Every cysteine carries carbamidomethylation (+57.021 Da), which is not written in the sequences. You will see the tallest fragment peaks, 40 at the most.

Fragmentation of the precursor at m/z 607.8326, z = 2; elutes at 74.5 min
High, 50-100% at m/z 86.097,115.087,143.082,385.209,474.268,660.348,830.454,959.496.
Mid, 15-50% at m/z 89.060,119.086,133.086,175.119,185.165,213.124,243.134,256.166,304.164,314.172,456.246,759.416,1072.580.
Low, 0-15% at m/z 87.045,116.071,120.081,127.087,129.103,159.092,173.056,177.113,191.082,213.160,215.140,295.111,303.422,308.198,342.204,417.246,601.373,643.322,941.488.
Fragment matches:
- 175.119: y1 +R
- 304.164: y2 +E
- 417.246: y3 +L
- 474.268: y4 +G
- 660.348: y5 +W
- 759.416: y6 +V
- 830.454: y7 +A
- 959.496: y8 +E
- 1072.580: y9 +I
- 143.082: b1 +[+43.0058]-V
- 256.166: b2 +I
- 385.209: b3 +E
- 456.246: b4 +A
- 643.322: y5-NH3
- 941.488: y8-H2O
- 115.087: a1
- 215.140: int. IE-CO
- 243.134: int. IE
- 314.172: int. IEA
- 86.097: L/I immonium
- 159.092: W immonium
Proposed peptide: [+43.0058]-VIEAVWGLER
Confidence: 90%
Modified residues: carbamylation on the N-terminus
Bonds covered: 9 of 9
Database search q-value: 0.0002
Organism: Candidatus Nitrospira
Stretches of unproven order: none

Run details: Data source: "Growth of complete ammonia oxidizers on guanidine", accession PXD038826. Sample origin: Candidatus Nitrospira inopinata. The digestion used trypsin. The peptide ions were fragmented by HCD; the mass spectrometer was Q Exactive HF.